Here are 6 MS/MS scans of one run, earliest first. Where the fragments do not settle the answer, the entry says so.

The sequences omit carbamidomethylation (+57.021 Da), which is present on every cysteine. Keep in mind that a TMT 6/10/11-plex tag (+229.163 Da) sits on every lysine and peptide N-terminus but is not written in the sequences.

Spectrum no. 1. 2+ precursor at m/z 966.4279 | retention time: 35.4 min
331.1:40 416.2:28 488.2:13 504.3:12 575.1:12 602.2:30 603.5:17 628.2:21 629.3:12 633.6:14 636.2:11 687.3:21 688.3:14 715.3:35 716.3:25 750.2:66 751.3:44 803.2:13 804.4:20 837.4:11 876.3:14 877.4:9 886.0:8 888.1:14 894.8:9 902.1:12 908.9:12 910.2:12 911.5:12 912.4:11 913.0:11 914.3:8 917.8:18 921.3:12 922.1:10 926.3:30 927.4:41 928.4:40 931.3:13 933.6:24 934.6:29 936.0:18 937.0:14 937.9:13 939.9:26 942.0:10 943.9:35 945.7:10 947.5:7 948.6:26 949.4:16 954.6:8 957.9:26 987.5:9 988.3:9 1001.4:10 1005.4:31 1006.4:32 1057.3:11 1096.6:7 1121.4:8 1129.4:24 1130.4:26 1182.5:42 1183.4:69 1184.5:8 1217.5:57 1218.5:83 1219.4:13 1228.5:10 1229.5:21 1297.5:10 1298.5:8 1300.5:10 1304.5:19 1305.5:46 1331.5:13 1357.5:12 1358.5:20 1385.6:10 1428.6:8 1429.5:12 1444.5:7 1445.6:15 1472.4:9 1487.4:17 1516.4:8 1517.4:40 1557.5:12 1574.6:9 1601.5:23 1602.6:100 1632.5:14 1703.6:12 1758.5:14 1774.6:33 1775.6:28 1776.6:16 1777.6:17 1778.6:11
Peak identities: 331.1 y3 +GVR; 575.1 y5 +ED; 803.2 y7 +VE; 1182.5 y10 +SYE; 1297.5 y11 +D; 750.2 b5; 837.4 b6 +S; 1129.4 b8 +YE; 1228.5 b9 +V; 1357.5 b10 +E; 1601.5 b12 +ED; 687.3 y6-NH3; 1298.5 y11 isotope
Assignment: ACSSDSYEVEEDGVR (90%)
Matched intensity: 14%

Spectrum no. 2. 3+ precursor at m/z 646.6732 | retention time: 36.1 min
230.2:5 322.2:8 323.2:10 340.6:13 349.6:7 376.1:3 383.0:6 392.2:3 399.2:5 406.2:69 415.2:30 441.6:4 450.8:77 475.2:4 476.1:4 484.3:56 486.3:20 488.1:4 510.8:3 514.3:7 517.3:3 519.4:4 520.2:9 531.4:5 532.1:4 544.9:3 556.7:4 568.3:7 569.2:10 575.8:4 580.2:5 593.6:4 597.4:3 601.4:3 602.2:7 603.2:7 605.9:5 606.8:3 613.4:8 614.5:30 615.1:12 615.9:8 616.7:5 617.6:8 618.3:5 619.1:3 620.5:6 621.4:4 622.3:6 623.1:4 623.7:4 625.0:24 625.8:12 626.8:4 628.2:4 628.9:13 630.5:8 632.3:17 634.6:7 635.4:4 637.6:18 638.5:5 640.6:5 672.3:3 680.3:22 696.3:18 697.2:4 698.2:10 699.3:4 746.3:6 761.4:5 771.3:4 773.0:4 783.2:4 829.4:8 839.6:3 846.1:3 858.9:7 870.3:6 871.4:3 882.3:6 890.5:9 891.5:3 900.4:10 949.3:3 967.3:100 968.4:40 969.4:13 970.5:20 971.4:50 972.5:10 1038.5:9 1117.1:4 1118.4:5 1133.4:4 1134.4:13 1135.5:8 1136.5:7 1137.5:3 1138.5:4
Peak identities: 399.2 y3 +SHR; 696.3 y6 +PSL; 783.2 y7 +S; 870.3 y8 +S; 967.3 y9 +P; 484.3 y9++; 323.2 y9+++; 1038.5 y10 +A; 520.2 y10++; 514.3 b3 +AVN; 698.2 b5 +PS; 829.4 b6 +M; 415.2 b6++; 900.4 b7 +A; 450.8 b7++; 971.4 b8 +A; 680.3 b5-H2O; 569.2 b10-H2O++; 486.3 a3 or b8++; 697.2 y6 isotope; 699.3 b5 isotope; 871.4 y8 isotope; 968.4 y9 isotope; 972.5 b8 isotope
Assignment: AVNPSMAAPSSPSLSHR (99%)
Matched intensity: 48%

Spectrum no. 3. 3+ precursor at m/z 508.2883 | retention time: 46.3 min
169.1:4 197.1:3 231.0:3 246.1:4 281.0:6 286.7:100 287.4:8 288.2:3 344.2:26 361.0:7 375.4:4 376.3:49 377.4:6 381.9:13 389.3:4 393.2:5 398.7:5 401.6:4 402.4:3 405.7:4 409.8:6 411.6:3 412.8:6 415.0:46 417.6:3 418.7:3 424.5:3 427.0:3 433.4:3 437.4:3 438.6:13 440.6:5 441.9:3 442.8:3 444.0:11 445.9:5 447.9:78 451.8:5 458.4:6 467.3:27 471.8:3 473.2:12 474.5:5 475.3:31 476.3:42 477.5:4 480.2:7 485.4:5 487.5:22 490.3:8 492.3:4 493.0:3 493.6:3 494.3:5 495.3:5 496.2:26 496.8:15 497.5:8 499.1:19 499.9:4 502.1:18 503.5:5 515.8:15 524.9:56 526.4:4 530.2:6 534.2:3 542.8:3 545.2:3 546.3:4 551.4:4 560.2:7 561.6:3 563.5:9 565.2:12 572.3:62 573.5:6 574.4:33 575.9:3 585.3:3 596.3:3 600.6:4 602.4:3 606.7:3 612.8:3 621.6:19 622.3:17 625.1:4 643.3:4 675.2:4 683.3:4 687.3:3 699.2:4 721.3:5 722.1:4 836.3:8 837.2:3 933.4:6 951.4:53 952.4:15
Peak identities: 376.3 y1 +K; 475.3 y2 +V; 572.3 y3 +P; 286.7 y3++; 344.2 y4++ +D; 393.2 b1 +Y; 563.5 b3 +LG; 721.3 b5 +GT; 836.3 b6 +D; 951.4 b7 +D; 476.3 b7++; 524.9 b8++ +P; 574.4 b9++ +V; 467.3 b7-H2O++; 515.8 b8-H2O++; 377.4 y1 isotope; 573.5 y3 isotope; 837.2 b6 isotope; 952.4 b7 isotope
Assignment: YLGGTDDPVK (99%)
Matched intensity: 48%

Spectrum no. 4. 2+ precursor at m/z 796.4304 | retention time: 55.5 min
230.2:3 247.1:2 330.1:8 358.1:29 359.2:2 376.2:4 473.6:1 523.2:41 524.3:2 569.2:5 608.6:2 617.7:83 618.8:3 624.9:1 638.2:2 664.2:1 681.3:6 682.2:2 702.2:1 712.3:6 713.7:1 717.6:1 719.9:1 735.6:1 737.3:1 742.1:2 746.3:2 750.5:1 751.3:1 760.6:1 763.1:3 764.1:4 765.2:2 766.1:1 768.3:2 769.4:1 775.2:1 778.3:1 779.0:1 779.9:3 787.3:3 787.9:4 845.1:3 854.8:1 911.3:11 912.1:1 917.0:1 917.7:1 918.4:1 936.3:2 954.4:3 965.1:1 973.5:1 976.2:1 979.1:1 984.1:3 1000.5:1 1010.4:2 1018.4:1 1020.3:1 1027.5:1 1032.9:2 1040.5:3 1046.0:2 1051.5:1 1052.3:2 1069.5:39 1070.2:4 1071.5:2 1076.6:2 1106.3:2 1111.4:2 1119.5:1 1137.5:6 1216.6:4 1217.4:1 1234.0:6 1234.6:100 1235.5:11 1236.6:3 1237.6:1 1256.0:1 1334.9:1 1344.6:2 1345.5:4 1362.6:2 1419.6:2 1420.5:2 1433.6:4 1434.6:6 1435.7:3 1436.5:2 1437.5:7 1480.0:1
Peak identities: 376.2 y1 +K; 523.2 y2 +F; 638.2 y3 +D; 911.3 y5 +LC; 1040.5 y6 +E; 1137.5 y7 +P; 569.2 y7++; 1234.6 y8 +P; 617.7 y8++; 358.1 b1 +Q; 681.3 b4 +PPE; 954.4 b6 +LC; 1069.5 b7 +D; 330.1 a1; 682.2 b4 isotope; 1235.5 y8 isotope
Assignment: QPPELCDFK (99%)
Matched intensity: 69%

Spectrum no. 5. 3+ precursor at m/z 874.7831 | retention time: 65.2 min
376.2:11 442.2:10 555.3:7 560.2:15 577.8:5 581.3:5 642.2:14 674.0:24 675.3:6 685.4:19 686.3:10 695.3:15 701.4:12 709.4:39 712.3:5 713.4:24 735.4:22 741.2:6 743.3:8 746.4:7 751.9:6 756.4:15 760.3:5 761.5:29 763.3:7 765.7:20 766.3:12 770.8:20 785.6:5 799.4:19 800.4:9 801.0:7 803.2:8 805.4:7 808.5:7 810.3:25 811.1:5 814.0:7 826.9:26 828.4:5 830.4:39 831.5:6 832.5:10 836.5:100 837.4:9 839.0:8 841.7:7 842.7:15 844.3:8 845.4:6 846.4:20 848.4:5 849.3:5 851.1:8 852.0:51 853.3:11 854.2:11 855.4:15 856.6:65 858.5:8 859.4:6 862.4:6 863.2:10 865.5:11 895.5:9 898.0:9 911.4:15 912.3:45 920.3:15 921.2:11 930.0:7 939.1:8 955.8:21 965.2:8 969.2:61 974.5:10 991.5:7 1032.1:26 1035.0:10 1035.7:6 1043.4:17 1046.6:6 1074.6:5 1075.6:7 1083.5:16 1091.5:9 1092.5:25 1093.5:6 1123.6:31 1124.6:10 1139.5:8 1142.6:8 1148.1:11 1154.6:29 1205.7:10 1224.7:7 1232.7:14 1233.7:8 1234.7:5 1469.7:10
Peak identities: 560.2 y3 +SKP; 675.3 y4 +D; 746.4 y5 +A; 1035.7 y8 +DSS; 1092.5 y9 +G; 1205.7 y10 +L; 969.2 y17++; 1139.5 y20++ +RPS; 685.4 b4; 832.5 b5 +F; 1232.7 b9; 674.0 b10++ +N; 709.4 b11++ +A; 766.3 b12++ +L; 852.0 b14++ +GD; 895.5 b15++ +S; 939.1 b16++ +S; 974.5 b17++ +A; 1032.1 b18++ +D; 836.5 b20+++ +SK; 1074.6 y9-H2O; 686.3 b4 isotope; 1093.5 y9 isotope; 1233.7 b9 isotope
Assignment: DRPSFSEIANALGDSSADSKP (98%)
Matched intensity: 33%

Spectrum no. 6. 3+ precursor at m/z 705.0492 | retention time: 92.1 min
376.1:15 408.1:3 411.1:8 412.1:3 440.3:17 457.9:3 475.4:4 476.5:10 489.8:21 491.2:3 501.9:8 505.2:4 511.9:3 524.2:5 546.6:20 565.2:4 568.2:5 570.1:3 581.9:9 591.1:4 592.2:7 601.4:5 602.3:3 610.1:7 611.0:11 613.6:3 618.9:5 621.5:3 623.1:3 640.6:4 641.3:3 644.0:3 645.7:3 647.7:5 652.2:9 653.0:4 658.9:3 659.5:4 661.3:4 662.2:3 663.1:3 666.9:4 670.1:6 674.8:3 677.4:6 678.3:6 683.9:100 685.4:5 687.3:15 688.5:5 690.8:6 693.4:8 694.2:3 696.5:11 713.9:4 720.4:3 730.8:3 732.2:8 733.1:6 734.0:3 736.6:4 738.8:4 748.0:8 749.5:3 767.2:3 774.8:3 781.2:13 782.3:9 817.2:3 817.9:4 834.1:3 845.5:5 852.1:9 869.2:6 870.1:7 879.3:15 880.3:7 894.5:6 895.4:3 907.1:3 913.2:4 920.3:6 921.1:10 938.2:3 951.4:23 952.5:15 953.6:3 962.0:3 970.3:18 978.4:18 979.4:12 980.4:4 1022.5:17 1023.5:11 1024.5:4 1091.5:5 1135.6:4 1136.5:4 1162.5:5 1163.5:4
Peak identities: 411.1 y3 +HVR; 524.2 y4 +L; 652.2 y5 +Q; 894.5 y7 +LE; 951.4 y8 +G; 476.5 y8++; 1022.5 y9 +A; 1135.6 y10 +L; 732.2 b4; 879.3 b5 +M[Oxidation]; 440.3 b5++; 978.4 b6 +V; 489.8 b6++; 1091.5 b7 +L; 1162.5 b8 +A; 581.9 b8++; 852.1 b13++; 970.3 b15++ +HV; 748.0 y13-H2O++; 412.1 y3 isotope; 880.3 b5 isotope; 895.4 y7 isotope; 952.5 y8 isotope; 979.4 b6 isotope; 1023.5 y9 isotope; 1163.5 b8 isotope
Assignment: EELMM[Oxidation]VLAGLEQLHVR (55%); alternatively EELM[Oxidation]MVLAGLEQLHVR (45%)
The fragments leave the site open.

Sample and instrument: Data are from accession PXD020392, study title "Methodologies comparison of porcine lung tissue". The sample was sourced from Sus scrofa domesticus. Recorded for this sample: material: lung tissue; tmt mix: control and hydrogen sulfide inhalation lung samples; fraction: fraction 4. Enzyme: trypsin. Instrument: Orbitrap Fusion Lumos; fragmentation: CID. Fragment m/z values are accurate only to about 0.5.